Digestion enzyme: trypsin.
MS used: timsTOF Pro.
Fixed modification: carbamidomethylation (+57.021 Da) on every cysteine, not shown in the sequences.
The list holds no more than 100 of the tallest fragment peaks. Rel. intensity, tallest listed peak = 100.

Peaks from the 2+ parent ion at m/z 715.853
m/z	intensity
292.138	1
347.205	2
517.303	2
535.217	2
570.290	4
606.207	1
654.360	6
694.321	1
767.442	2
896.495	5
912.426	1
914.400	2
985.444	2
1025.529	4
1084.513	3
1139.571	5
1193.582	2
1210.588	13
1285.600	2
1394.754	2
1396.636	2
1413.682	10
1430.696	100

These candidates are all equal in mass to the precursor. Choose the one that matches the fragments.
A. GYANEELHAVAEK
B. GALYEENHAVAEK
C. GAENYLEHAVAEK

Option A. The b and y ions that match come to 11 for A, 5 for B and 7 for C.

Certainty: 0.99
Fragment annotation: y5 (517.30); y6 +H (654.36); y7 +L (767.44); y8 +E (896.50); y9 +E (1025.53); y10 +N (1139.57); y10^2 (570.29); b5 (535.22); b8 +ELH (914.40); b9 +A (985.44); b10 +V (1084.51); y11-17 (1193.58); prec (1430.70)